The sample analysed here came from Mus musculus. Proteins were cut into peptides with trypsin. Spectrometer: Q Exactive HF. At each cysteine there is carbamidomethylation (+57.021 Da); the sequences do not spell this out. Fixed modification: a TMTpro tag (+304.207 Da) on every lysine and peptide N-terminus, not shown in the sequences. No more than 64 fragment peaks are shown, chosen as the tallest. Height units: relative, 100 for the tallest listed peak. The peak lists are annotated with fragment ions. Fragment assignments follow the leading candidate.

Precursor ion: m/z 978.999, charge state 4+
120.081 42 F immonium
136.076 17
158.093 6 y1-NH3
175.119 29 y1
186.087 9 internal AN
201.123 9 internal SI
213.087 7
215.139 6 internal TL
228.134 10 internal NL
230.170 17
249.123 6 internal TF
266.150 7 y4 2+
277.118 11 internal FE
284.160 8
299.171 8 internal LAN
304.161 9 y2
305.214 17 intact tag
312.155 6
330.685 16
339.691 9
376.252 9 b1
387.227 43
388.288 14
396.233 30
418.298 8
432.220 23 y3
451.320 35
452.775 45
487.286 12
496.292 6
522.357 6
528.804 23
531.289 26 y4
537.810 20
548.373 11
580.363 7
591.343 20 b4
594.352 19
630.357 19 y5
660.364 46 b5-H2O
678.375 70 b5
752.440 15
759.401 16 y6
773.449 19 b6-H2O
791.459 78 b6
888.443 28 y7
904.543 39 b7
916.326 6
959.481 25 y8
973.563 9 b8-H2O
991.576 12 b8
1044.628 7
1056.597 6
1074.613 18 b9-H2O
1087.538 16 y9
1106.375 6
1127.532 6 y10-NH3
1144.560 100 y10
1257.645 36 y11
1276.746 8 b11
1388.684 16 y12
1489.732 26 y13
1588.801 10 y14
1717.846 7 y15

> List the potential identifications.
1. ASGASILSTLANLEGEETFEVTMLGQAEEVVQER [almost certain]

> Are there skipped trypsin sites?
Missed sites: 0.